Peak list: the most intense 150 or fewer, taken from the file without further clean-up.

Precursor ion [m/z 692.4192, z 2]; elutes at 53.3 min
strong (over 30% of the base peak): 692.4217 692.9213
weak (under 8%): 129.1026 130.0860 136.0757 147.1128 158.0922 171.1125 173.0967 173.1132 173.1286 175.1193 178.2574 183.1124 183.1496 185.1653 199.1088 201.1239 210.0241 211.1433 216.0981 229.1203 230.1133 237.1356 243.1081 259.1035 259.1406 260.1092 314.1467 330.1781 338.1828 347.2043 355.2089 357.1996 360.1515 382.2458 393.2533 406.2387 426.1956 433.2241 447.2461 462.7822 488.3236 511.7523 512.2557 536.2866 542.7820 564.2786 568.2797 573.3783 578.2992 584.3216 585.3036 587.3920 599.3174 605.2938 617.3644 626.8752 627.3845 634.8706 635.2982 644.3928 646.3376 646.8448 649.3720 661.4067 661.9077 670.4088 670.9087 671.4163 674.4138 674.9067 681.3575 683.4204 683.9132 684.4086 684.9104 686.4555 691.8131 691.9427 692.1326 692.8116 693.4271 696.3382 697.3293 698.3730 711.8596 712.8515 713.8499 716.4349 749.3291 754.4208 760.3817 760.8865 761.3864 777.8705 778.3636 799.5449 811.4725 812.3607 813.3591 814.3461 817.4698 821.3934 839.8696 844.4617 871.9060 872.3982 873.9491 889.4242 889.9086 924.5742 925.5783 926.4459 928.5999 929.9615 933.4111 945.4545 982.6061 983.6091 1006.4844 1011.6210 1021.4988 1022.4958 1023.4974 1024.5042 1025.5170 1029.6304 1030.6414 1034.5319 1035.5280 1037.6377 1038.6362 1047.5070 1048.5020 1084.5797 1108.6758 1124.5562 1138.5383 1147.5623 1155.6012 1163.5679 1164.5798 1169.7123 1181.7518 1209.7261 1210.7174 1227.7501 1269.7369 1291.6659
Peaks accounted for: [(692.4217, "precursor²⁺"), (692.9213, "precursor²⁺ isotope"), (683.9132, "precursor-NH3²⁺"), (693.4271, "precursor²⁺ 2nd isotope"), (683.4204, "precursor-H2O²⁺"), (175.1193, "y1"), (684.4086, "precursor-NH3²⁺ isotope"), (1029.6304, "y9"), (799.5449, "y7"), (1030.6414, "y9 isotope"), (1037.6377, "b9"), (811.4725, "b7"), (355.2089, "b3"), (1209.7261, "b11"), (406.2387, "b7²⁺"), (330.1781, "y3-NH3"), (1108.6758, "b10"), (585.3036, "b5"), (686.4555, "y6"), (462.7822, "b8²⁺"), (259.1406, "y2-NH3"), (158.0922, "y1-NH3"), (1038.6362, "b9 isotope"), (171.1125, "a2"), (684.9104, "precursor-NH3²⁺ 2nd isotope"), (928.5999, "y8"), (199.1088, "b2"), (1269.7369, "y11-NH3"), (698.3730, "b6"), (347.2043, "y3"), (573.3783, "y5"), (338.1828, "b3-NH3"), (681.3575, "b6-NH3"), (568.2797, "b5-NH3"), (1011.6210, "y9-H2O")]
Match: PTRTEIIILATR
Certainty: 99%
Other candidates: -
Modifications: none
Theoretical neutral mass: 1382.8245 Da
Precursor error: -0.5 ppm
Explained intensity: 75%
Protein: Small ribosomal subunit protein uS3 (Rps3, P62908)
Organism: Mus musculus
Order taken from the database: P1-T2

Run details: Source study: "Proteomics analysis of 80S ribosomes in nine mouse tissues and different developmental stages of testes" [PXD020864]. Organism: Mus musculus. The sample: material: kidney; time: adult; extract: 80S ribosome (monosome) proteins. The peptides result from digestion with trypsin. Spectra were recorded on Orbitrap Fusion Lumos using HCD fragmentation.